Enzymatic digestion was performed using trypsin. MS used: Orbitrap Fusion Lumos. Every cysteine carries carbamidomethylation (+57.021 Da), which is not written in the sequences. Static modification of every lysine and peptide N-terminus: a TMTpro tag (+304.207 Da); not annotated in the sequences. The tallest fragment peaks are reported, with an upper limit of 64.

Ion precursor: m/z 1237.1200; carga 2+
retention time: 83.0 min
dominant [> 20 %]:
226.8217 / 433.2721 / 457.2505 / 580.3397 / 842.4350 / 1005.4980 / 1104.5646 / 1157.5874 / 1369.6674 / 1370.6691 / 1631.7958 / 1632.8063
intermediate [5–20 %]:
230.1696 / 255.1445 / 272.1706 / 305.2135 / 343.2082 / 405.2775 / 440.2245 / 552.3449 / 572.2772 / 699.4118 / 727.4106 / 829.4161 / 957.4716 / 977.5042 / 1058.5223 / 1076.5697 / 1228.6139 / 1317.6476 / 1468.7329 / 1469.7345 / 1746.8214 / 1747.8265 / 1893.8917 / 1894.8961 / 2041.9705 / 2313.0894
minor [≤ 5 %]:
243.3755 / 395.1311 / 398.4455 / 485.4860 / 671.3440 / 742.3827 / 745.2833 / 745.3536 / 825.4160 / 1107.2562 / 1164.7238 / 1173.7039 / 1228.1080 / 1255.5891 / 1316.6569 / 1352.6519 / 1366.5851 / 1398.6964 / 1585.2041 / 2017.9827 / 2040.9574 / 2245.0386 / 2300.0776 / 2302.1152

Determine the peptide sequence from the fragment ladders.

A precursor at m/z 1237.1200 with charge 2+ means a neutral mass of 2472.225 Da.

In the y series, reading runs from the C-terminus and begins at water plus a proton (19.018):
y2 272.1706: +253.1528 = a gap (could be P + R, in either order)
y3 343.2082: +71.0376 = A
y4 457.2505: +114.0423 = N
y5 572.2772: +115.0267 = D
y6 671.3440: +99.0668 = V
y7 742.3827: +71.0387 = A
y8 829.4161: +87.0334 = S
y9 957.4716: +128.0555 = Q
y10 1058.5223: +101.0507 = T
y11 1157.5874: +99.0651 = V
y13 1369.6674: +212.0800 = a gap (could be D + P, in either order)
y14 1468.7329: +99.0655 = V
y15 1631.7958: +163.0629 = Y
y16 1746.8214: +115.0256 = D
y17 1893.8917: +147.0703 = F
y18 2040.9574: +147.0657 = F
End of the y ladder to MH+: 432.28 = Q with the terminal +304.21

b ladder (N-terminus first), start = proton (1.007):
b1 433.2721: +432.2648 = Q with the terminal +304.21
b2 580.3397: +147.0676 = F
b3 727.4106: +147.0709 = F
b4 842.4350: +115.0244 = D
b5 1005.4980: +163.0630 = Y
b6 1104.5646: +99.0666 = V

So far the sequence reads QFFDYV[gap 212.0800]VTQSAVDNA[gap 253.1528], with masses in place of the unread parts.

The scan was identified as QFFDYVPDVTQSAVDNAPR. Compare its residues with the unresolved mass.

The gap of 212.0800 is PD, calculated 212.080.
The gap of 253.1528 is PR, calculated 253.154.
Peptide mass: 2472.225 Da (calculated).

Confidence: high
Peak labels:
| m/z | ion |
|---|---|
| 1370.6691 | y13 iso1 |
| 457.2505 | y4 |
| 1369.6674 | y13 |
| 842.4350 | b4 |
| 433.2721 | b1 |
| 1104.5646 | b6 |
| 1005.4980 | b5 |
| 1157.5874 | y11 |
| 580.3397 | b2 |
| 1632.8063 | y15 iso1 |
| 1631.7958 | y15 |
| 727.4106 | b3 |
| 1469.7345 | y14 iso1 |
| 1468.7329 | y14 |
| 1894.8961 | y17 iso1 |
| 272.1706 | y2 |
| 1058.5223 | y10 |
| 405.2775 | a1 |
| 305.2135 | tag ion |
| 1228.6139 | precursor-NH3++ |
| 255.1445 | y2-NH3 |
| 552.3449 | a2 |
| 343.2082 | y3 |
| 829.4161 | y8 |
| 1076.5697 | a6 |
| 977.5042 | a5 |
| 699.4118 | a3 |
| 440.2245 | y4-NH3 |
| 572.2772 | y5 |
| 957.4716 | y9 |
| 1746.8214 | y16 |
| 1893.8917 | y17 |
| 742.3827 | y7 |
| 2040.9574 | y18 |
| 1228.1080 | precursor-H2O++ |
| 671.3440 | y6 |
| 1255.5891 | y12-NH3 |
| 1398.6964 | b9-NH3 |
| 1352.6519 | y13-NH3 |
| 825.4160 | b4-NH3 |